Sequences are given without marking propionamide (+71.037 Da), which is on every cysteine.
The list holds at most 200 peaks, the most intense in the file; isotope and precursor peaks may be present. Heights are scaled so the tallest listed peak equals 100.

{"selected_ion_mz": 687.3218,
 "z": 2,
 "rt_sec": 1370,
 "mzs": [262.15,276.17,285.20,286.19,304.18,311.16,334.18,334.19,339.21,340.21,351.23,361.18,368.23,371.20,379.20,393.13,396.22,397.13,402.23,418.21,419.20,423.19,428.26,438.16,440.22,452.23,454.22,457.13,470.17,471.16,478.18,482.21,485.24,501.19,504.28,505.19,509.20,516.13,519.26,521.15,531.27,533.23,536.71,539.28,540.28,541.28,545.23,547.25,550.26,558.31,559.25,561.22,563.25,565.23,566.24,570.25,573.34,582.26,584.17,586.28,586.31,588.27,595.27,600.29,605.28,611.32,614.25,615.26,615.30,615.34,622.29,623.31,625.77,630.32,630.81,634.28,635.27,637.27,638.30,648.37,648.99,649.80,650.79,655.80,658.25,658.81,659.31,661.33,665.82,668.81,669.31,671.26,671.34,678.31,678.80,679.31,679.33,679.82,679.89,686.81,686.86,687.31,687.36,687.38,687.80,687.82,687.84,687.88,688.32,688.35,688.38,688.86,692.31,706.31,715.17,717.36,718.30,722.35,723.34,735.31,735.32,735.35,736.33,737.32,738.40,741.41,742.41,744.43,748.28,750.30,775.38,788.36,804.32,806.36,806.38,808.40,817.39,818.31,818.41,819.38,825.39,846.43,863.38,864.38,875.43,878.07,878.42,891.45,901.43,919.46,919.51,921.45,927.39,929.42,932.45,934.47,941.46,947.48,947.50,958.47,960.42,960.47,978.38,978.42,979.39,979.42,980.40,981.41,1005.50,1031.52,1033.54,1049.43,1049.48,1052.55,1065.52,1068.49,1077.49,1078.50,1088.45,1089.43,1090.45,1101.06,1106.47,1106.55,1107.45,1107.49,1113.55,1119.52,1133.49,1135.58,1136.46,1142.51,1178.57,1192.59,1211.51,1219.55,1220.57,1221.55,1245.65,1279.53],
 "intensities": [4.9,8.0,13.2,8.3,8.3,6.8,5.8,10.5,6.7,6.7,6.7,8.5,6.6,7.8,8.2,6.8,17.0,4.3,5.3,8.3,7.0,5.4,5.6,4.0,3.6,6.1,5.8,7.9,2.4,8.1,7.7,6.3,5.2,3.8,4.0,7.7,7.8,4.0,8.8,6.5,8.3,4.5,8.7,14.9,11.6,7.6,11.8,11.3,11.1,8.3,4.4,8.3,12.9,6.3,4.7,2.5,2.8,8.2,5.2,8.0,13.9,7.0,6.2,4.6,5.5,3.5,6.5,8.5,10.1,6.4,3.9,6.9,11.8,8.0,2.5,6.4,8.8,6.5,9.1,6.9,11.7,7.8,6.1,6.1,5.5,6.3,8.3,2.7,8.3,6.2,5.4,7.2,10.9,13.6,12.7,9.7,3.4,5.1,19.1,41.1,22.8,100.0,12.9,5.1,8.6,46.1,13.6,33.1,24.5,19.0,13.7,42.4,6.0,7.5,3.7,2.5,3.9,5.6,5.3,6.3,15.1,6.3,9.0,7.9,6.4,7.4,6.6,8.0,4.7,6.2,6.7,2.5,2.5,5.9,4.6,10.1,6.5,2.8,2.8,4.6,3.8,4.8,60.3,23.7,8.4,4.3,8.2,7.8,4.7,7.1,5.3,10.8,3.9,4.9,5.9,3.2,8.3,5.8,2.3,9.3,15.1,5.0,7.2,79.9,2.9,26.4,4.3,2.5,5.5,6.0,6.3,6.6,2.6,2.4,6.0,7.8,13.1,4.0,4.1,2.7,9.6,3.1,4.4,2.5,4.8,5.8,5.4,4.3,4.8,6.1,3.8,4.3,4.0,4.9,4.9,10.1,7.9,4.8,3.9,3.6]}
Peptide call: GPLQDGATTDAN(deam)GR 85%
Chemical formula: C54H88N18O24; Theoretical neutral mass: 1372.6219 Da; Precursor mass error: +5.2 ppm; Matched intensity: 23%; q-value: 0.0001; Protein: [F-actin]-monooxygenase MICAL3 (MICAL3, Q7RTP6); Taxon: Homo sapiens; Measured neutral mass: 1372.629 Da
Peaks accounted for: 368.23 a4 | 379.20 b4-NH3 | 396.22 b4 | 418.21 y4 | 423.19 y9-H2O 2+ | 533.23 y5 | 545.23 y11-NH3 2+ | 550.26 b6-H2O | 622.29 b7-NH3 | 634.28 y6 | 649.80 y13-H2O 2+ | 658.81 y13 2+ | 659.31 y13 2+ isotope | 678.31 precursor-H2O 2+ | 718.30 y7-NH3 | 722.35 b8-H2O | 723.34 b8-NH3 | 735.32 y7 | 736.33 y7 isotope | 788.36 y8-H2O | 806.36 y8 | 863.38 y9 | 864.38 y9 isotope | 960.42 y10-H2O | 978.42 y10 | 979.42 y10 isotope | 1088.45 y11-H2O | 1089.43 y11-NH3 | 1106.47 y11 | 1107.49 y11 isotope | 1142.51 b12 | 1219.55 y12 | 1220.57 y12 isotope

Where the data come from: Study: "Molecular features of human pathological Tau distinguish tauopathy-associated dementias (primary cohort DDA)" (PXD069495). The sample was obtained from Homo sapiens. Experimental condition: material: cerebral cortex; clinical group: chronic traumatic encephalopathy; extract: sarkosyl-insoluble fraction. The proteins had been digested by trypsin. The experiment used timsTOF Pro as its mass spectrometer.